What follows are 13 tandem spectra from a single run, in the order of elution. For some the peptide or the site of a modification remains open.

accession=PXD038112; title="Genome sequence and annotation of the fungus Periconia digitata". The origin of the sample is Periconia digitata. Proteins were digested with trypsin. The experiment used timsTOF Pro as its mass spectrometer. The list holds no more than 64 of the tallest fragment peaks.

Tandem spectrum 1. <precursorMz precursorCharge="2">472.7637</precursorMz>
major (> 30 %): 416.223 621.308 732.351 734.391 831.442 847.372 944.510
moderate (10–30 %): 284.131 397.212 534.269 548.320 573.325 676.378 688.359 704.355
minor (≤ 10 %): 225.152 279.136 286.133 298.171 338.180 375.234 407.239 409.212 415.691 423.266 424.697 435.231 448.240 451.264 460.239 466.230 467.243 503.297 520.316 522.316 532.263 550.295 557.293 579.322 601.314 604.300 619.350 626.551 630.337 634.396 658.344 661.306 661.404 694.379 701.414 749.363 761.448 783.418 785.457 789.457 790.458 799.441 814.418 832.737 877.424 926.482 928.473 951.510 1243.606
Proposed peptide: IPISHLAGH
ID confidence: 0.99
Alternative assignments: none
Assignments:
m/z 284.131: y(3)
m/z 397.212: y(4)
m/z 534.269: y(5)
m/z 621.308: y(6)
m/z 734.391: y(7)
m/z 831.442: y(8)
m/z 416.223: y(8)++
m/z 548.320: b(5)
m/z 661.404: b(6)
m/z 789.457: b(8)
m/z 338.180: int. ISH
m/z 435.231: int. PISH
m/z 451.264: int. ISHL
m/z 619.350: int. PISHLA

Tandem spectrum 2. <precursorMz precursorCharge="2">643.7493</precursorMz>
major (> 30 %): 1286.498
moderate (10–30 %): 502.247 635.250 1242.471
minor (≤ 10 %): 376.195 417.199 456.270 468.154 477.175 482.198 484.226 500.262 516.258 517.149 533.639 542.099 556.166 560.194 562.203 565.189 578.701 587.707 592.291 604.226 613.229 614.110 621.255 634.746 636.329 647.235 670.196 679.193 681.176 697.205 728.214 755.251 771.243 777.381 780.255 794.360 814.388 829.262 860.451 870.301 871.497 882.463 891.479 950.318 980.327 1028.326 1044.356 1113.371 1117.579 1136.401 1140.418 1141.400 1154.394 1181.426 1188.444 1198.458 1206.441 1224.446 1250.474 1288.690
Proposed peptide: LSDTVTDPEEK + an iron(III) ion in place of three protons (+52.911 Da) (site open)
ID confidence: 0.35
Alternative assignments: something unlisted (prob. 0.65)
Assignments:
m/z 502.247: y(4)
m/z 670.196: y(5)
m/z 771.243: y(6)
m/z 870.301: y(7)
m/z 417.199: b(4)
m/z 516.258: b(5)
m/z 477.175: y(8)-H2O++
m/z 578.701: y(10)-NH3++
m/z 634.746: p-H2O++
m/z 635.250: p-NH3++
m/z 1286.498: p

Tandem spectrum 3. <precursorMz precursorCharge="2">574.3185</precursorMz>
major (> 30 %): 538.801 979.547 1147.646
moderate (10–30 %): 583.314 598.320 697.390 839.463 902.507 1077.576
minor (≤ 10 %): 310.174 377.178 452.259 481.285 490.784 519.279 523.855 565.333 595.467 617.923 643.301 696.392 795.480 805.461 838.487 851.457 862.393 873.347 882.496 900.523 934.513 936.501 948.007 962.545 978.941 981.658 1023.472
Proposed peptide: APPSVIEAVHK
ID confidence: 0.99
Alternative assignments: none
Assignments:
m/z 583.314: y(5)
m/z 696.392: y(6)
m/z 795.480: y(7)
m/z 882.496: y(8)
m/z 979.547: y(9)
m/z 538.801: y(10)++
m/z 452.259: b(5)
m/z 565.333: b(6)
m/z 962.545: y(9)-NH3
m/z 481.285: y(9)-H2O++

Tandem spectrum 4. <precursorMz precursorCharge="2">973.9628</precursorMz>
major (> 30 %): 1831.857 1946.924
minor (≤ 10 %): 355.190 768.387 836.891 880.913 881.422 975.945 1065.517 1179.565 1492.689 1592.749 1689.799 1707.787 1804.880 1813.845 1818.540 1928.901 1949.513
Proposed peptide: APAAEAEKPAEPAEETPAAP
ID confidence: 0.90
Alternative assignments: none
Assignments:
m/z 1179.565: y(12)
m/z 1707.787: y(17)
m/z 768.387: b(8)
m/z 1065.517: b(11)
m/z 1592.749: b(16)
m/z 1689.799: b(17)
m/z 880.913: b(18)++
m/z 1831.857: b(19)
m/z 881.422: y(18)-NH3++
m/z 836.891: b(17)-NH3++
m/z 1813.845: b(19)-H2O
m/z 1946.924: p

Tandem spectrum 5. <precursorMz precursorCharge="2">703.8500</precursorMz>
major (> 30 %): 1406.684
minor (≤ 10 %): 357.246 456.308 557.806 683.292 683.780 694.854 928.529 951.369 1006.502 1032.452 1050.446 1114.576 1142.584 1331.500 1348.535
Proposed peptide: YEGESHFTVPLK
ID confidence: 0.85
Alternative assignments: something unlisted (prob. 0.15)
Assignments:
m/z 357.246: y(3)
m/z 456.308: y(4)
m/z 928.529: y(8)
m/z 1114.576: y(10)
m/z 557.806: y(10)++
m/z 951.369: b(8)
m/z 1050.446: b(9)
m/z 1032.452: b(9)-H2O
m/z 694.854: p-H2O++
m/z 1406.684: p

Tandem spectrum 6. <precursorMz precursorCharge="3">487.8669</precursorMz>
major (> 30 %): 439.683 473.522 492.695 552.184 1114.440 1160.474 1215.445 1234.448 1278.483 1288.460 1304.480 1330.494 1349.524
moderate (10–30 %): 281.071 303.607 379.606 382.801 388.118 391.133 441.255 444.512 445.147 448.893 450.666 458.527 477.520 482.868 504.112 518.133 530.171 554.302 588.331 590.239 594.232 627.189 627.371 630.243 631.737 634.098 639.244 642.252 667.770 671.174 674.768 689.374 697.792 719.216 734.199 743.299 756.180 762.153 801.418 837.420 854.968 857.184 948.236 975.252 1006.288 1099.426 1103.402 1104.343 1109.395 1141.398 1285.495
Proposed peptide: LAYDQETDNLVK with an iron(III) ion in place of three protons (+52.911 Da) (unlocalised)
ID confidence: 0.40
Alternative assignments: something unlisted (prob. 0.60)
Assignments:
m/z 588.331: y(5)
m/z 689.374: y(6)
m/z 1114.440: y(9)
m/z 639.244: y(10)++
m/z 674.768: y(11)++
m/z 630.243: y(10)-H2O++
m/z 1330.494: y(11)-H2O

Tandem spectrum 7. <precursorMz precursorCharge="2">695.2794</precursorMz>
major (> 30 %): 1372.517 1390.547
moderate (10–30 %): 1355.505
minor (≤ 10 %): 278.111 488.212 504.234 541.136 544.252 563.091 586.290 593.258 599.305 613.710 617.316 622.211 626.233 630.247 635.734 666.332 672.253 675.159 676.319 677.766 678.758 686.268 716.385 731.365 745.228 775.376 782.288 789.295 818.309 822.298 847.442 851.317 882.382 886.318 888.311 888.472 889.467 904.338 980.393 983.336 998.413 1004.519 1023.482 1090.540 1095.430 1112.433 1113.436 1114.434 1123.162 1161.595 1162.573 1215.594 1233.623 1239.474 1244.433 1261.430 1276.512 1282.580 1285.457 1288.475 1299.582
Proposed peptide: NYDDLVINNEK and an iron(III) ion in place of three protons (+52.911 Da), position not fixed by the fragments
ID confidence: 0.40
Alternative assignments: something unlisted (prob. 0.60)
Assignments:
m/z 504.234: y(4)
m/z 617.316: y(5)
m/z 716.385: y(6)
m/z 1112.433: y(9)
m/z 278.111: b(2)
m/z 886.318: b(7)
m/z 599.305: y(5)-H2O
m/z 983.336: b(8)-NH3
m/z 686.268: p-H2O++

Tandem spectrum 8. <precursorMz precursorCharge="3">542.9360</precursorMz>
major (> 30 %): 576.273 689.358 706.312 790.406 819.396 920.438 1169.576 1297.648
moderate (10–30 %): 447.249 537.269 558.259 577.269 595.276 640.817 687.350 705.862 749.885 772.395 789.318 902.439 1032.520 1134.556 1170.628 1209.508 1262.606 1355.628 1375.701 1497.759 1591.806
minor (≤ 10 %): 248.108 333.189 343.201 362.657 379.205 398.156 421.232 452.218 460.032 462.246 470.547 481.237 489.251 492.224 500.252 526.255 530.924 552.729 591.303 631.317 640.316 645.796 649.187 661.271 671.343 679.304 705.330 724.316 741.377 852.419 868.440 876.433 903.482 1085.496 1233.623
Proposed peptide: ESIQHELTLENWK
ID confidence: 0.99
Alternative assignments: none
Assignments:
m/z 333.189: y(2)
m/z 576.273: y(4)
m/z 689.358: y(5)
m/z 790.406: y(6)
m/z 903.482: y(7)
m/z 1032.520: y(8)
m/z 1169.576: y(9)
m/z 1297.648: y(10)
m/z 705.862: y(11)++
m/z 1497.759: y(12)
m/z 595.276: b(5)
m/z 724.316: b(6)
m/z 362.657: b(6)++
m/z 558.259: y(4)-H2O
m/z 671.343: y(5)-H2O
m/z 772.395: y(6)-H2O
m/z 640.316: y(10)-H2O++
m/z 640.817: y(10)-NH3++
m/z 577.269: b(5)-H2O
m/z 706.312: b(6)-H2O
m/z 819.396: b(7)-H2O
m/z 920.438: b(8)-H2O
m/z 537.269: p-NH3+++
m/z 379.205: int. IQH
m/z 481.237: int. HELT

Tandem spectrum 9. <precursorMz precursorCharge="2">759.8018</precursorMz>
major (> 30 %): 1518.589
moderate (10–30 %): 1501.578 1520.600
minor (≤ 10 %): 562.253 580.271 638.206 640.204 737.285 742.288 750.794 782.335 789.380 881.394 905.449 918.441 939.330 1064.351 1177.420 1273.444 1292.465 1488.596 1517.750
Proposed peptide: NIDLEVSDEEFR, carrying an iron(III) ion in place of three protons (+52.911 Da) at an undetermined site
ID confidence: 0.40
Alternative assignments: something unlisted (prob. 0.60)
Assignments:
m/z 580.271: y(4)
m/z 782.335: y(6)
m/z 881.394: y(7)
m/z 638.206: b(5)
m/z 939.330: b(8)
m/z 562.253: y(4)-H2O
m/z 1273.444: y(10)-H2O
m/z 750.794: p-H2O++
m/z 1518.589: p

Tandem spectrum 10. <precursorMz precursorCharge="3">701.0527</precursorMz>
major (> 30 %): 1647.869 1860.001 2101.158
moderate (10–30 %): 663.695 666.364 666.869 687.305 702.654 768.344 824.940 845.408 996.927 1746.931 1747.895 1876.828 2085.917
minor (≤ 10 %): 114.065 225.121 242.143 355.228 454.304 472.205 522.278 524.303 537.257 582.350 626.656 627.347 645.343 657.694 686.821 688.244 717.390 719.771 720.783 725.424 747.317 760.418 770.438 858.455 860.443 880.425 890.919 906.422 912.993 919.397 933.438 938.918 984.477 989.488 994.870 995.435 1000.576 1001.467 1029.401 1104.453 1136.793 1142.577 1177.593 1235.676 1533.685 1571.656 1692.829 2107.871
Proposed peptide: LQLVQSTPPHELLGNDLVK
ID confidence: 0.75
Alternative assignments: something unlisted (prob. 0.25)
Assignments:
m/z 1000.576: y(9)
m/z 666.364: y(12)++
m/z 760.418: y(14)++
m/z 1647.869: y(15)
m/z 1746.931: y(16)
m/z 1860.001: y(17)
m/z 355.228: b(3)
m/z 454.304: b(4)
m/z 582.350: b(5)
m/z 770.438: b(7)
m/z 627.347: y(6)-H2O
m/z 225.121: b(2)-NH3
m/z 2101.158: p

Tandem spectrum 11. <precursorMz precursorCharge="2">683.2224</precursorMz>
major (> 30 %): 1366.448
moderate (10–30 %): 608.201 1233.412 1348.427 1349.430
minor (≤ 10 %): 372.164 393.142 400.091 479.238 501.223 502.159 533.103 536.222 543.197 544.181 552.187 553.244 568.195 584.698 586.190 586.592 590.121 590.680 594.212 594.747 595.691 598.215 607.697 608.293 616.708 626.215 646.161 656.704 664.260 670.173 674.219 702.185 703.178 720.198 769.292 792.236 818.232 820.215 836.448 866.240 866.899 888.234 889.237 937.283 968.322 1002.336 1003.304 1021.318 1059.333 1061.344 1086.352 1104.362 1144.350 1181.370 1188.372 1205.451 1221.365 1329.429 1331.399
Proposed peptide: GQWEYGDLTED, carrying an iron(III) ion in place of three protons (+52.911 Da) at an undetermined site
ID confidence: 0.40
Alternative assignments: something unlisted (prob. 0.60)
Assignments:
m/z 702.185: y(6)
m/z 372.164: b(3)
m/z 664.260: b(5)
m/z 889.237: b(7)
m/z 1002.336: b(8)
m/z 1086.352: b(9)-NH3
m/z 674.219: p-H2O++

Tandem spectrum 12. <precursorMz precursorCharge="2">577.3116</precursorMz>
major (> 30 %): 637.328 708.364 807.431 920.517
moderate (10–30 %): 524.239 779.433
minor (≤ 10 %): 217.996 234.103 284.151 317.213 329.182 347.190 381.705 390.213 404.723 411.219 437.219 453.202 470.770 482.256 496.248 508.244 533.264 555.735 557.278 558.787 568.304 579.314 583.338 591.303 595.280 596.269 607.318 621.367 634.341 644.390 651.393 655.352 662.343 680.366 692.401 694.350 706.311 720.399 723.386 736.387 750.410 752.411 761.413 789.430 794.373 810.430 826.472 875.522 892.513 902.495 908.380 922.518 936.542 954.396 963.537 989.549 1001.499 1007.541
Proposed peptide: SLHDALAVLSQ
ID confidence: 0.99
Alternative assignments: none
Assignments:
m/z 234.103: y(2)
m/z 347.190: y(3)
m/z 453.202: b(4)
m/z 524.239: b(5)
m/z 637.328: b(6)
m/z 708.364: b(7)
m/z 807.431: b(8)
m/z 920.517: b(9)
m/z 1007.541: b(10)
m/z 329.182: y(3)-H2O
m/z 789.430: b(8)-H2O
m/z 902.495: b(9)-H2O
m/z 989.549: b(10)-H2O
m/z 496.248: a(5)
m/z 680.366: a(7)
m/z 779.433: a(8)
m/z 892.513: a(9)
m/z 568.304: p-H2O++

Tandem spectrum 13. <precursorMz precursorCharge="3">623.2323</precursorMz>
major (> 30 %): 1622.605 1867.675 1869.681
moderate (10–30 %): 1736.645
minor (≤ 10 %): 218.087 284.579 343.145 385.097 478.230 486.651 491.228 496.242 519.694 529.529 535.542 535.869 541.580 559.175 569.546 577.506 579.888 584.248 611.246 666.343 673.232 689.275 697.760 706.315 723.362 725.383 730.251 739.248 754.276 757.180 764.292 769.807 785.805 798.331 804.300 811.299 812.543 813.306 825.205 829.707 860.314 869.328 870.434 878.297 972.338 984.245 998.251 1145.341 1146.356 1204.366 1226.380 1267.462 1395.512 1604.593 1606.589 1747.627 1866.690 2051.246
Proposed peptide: MNPMGAGGDGGFGGIDFSK, carrying an iron(III) ion in place of three protons (+52.911 Da) at an undetermined site
ID confidence: 0.40
Alternative assignments: something unlisted (prob. 0.60)
Assignments:
m/z 496.242: y(4)
m/z 666.343: y(6)
m/z 723.362: y(7)
m/z 870.434: y(8)
m/z 697.760: y(15)++
m/z 1622.605: y(17)
m/z 1736.645: y(18)
m/z 343.145: b(3)
m/z 998.251: b(11)
m/z 1145.341: b(12)
m/z 478.230: y(4)-H2O
m/z 754.276: y(16)-H2O++
m/z 1604.593: y(17)-H2O
m/z 860.314: y(18)-NH3++